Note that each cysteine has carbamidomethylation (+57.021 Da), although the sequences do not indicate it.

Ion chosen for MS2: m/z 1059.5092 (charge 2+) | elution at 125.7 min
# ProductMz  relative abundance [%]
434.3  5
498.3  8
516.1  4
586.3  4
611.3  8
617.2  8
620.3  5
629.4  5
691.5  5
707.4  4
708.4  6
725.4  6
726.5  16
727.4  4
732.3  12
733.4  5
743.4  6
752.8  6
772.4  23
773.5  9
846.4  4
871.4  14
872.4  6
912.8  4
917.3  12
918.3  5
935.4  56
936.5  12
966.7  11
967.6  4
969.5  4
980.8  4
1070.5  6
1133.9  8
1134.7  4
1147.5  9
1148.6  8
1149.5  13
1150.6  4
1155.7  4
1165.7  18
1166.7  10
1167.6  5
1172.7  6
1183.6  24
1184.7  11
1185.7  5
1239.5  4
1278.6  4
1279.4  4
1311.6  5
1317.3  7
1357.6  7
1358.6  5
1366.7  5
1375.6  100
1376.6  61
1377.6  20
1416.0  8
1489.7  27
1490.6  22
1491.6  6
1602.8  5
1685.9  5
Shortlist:
* SVSELLNPETLPM[Oxidation]AWDN[Deamidated]GK (very likely)
Modified residues: oxidation on M13 and deamidation on N17
Elemental formula: C92H144N22O33S
Monoisotopic mass: 2116.9987 Da
Cleavages seen: 11 of 18
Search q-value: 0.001
Species: Bdellovibrio bacteriovorus
Order taken from the database: S1-V2, S3-L5, P12-M13, D16-K19
Fragment assignments:
434.3  y4
498.3  b5-H2O
611.3  b6-H2O
620.3  y5
629.4  b6
691.5  y6
725.4  b7-H2O
726.5  b7-NH3
727.4  b7-NH3 isotope
743.4  b7
917.3  y8-H2O
935.4  y8
936.5  y8 isotope
966.7  y17++
969.5  b9
1070.5  b10
1149.5  y10
1150.6  y10 isotope
1155.7  a11
1165.7  b11-H2O
1166.7  b11-H2O isotope
1183.6  b11
1184.7  b11 isotope
1278.6  y11
1357.6  y12-H2O
1375.6  y12
1376.6  y12 isotope
1489.7  y13
1490.6  y13 isotope
1602.8  y14

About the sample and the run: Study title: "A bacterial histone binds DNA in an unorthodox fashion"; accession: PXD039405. Sample details: organism: Bdellovibrio bacteriovorus; material: cells; extract: sucrose gradient top fraction (soluble cytosolic proteins); method: LTQ Orbitrap Velos, CID, 120 min stepped gradient. Proteins were cut into peptides with trypsin. Which fragmentation method? CID. Fragment tolerance: 0.5 m/z.